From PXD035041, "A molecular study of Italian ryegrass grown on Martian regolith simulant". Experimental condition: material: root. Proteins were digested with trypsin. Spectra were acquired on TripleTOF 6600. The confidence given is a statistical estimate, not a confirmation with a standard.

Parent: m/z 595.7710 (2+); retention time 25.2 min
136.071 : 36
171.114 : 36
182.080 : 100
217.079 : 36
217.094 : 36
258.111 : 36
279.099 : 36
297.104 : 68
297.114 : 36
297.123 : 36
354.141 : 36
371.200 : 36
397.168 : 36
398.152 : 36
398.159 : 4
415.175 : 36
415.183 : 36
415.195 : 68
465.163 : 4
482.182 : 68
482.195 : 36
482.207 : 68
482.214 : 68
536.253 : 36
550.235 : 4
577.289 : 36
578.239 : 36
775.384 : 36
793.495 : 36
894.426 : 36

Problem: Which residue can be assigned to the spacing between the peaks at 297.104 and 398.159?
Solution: With a residue mass of 101.048, threonine (T) matches the gap of 101.055.

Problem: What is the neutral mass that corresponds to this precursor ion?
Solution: From (m/z − 1.00728) × 2 we get 1189.527 Da.

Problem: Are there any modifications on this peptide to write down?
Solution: None to report.

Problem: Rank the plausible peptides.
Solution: SHEQLPTTDY
Assignment confidence: 99%

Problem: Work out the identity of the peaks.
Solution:
  182.080 y1+
  279.099 y2-H2O+
  297.104 y2+
  354.141 b3+
  398.159 y3+
  415.183 internal PTTD
  465.163 b4-NH3+
  482.195 b4+
  578.239 b5-NH3+
  775.384 b7-H2O+
  894.426 b8+

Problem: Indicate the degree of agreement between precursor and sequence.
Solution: With a calculated m/z of 595.7698, the error comes to +1.9 ppm.